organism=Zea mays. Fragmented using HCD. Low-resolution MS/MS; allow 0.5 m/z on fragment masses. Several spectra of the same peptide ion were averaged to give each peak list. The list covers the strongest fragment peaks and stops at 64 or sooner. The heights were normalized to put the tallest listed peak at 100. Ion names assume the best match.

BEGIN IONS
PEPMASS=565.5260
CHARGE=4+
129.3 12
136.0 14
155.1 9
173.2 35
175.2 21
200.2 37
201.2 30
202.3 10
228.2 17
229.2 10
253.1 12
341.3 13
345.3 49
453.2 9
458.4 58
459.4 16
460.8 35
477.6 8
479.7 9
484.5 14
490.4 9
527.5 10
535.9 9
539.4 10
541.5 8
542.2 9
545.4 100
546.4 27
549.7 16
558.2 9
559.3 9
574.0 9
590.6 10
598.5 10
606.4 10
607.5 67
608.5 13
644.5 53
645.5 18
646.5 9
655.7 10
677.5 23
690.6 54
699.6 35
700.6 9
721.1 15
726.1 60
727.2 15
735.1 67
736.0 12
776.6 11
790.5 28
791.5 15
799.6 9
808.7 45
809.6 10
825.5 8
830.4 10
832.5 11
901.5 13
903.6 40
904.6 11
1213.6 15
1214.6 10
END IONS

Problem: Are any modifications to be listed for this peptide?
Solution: Yes. Reportable: oxidation on M14.

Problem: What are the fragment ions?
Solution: 175.2 [y1 +R], 345.3 [y3 +GL], 458.4 [y4 +L], 545.4 [y5 +S], 644.5 [y6 +V], 791.5 [y7 +M(ox)], 453.2 [b4], 832.5 [b7 +IHE], 549.7 [b9++ +EH], 1213.6 [b10 +D], 607.5 [b10++], 699.6 [b12++ +PS], 735.1 [b13++ +A], 808.7 [b14++ +M(ox)], 901.5 [b16++ +VS], 598.5 [b10-H2O++], 690.6 [b12-H2O++], 726.1 [b13-H2O++], 799.6 [b14-H2O++], 173.2 [a2], 459.4 [y4 iso1], 546.4 [y5 iso1], 645.5 [y6 iso1], 1214.6 [b10 iso1]

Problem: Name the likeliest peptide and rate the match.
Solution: SLDHIHEEHDPSAM(ox)VSLGLR - very high

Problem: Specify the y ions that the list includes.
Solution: y1, y3, y4, y5, y6 and y7.

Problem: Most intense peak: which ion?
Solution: The peak at m/z 545.4 comes from y5, that is, the last 5 residues (SLGLR), charge 1+.

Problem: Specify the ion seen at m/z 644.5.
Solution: m/z 644.5, ion y6, the last 6 residues (VSLGLR), charge 1+.

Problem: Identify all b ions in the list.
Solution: b4, b7, b9, b10, b12, b13, b14 and b16.